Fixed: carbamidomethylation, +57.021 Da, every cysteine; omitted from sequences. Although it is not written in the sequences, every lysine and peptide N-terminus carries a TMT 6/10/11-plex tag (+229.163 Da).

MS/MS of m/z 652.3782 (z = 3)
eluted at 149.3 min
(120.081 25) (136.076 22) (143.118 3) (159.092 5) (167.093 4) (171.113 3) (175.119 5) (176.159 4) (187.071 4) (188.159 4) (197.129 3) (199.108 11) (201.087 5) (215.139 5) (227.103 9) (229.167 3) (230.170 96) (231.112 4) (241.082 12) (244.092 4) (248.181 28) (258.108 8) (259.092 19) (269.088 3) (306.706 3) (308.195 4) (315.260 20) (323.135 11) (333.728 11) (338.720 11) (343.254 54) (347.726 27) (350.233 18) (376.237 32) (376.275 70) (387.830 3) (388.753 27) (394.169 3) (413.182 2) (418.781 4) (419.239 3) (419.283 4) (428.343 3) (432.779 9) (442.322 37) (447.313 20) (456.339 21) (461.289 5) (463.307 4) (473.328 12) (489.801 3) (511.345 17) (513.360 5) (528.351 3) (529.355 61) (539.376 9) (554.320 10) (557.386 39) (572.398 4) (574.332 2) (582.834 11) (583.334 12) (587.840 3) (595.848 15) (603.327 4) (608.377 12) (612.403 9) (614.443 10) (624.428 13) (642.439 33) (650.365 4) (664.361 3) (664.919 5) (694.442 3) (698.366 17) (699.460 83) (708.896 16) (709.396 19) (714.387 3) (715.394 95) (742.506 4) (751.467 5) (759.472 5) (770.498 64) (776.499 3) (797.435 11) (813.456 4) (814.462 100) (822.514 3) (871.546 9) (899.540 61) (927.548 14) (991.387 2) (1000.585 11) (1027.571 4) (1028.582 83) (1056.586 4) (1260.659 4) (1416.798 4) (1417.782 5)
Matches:
#1 LVSIGAEEIVD(-18.01)GNAK | 75%
#2 something unlisted | 25%
Observed mass: 1954.113 Da
Fragment assignments:
814.46 → y6+
230.17 → cleaved tag
715.39 → y5+
1028.58 → b8+
699.46 → b5+
376.28 → y1+
770.50 → b6+
529.36 → b3+
899.54 → b7+
343.25 → b1+
442.32 → b2+
642.44 → b4+
447.31 → y2+
315.26 → a1+
259.09 → internal EE
698.37 → y5-NH3+
511.35 → b3-H2O+
927.55 → y7+
624.43 → b4-H2O+
241.08 → internal EE-H2O
797.44 → y6-NH3+
1000.59 → a8+
614.44 → a4+
871.55 → a7+
258.11 → internal GAE
201.09 → internal AE
1056.59 → y8+
742.51 → a6+
269.09 → internal D(-18.01)GN
143.12 → internal IG-CO
171.11 → internal IG

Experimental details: The biological source of the sample is Homo sapiens. Sample details: material: lung tissue; clinical group: never-smoker lung adenocarcinoma without EGFR or ALK alteration; extract: tryptic peptides, high-pH reversed-phase fraction, global proteome; fraction: 12. The sample was digested using trypsin. Instrument used: Q Exactive. Fragmentation used: HCD.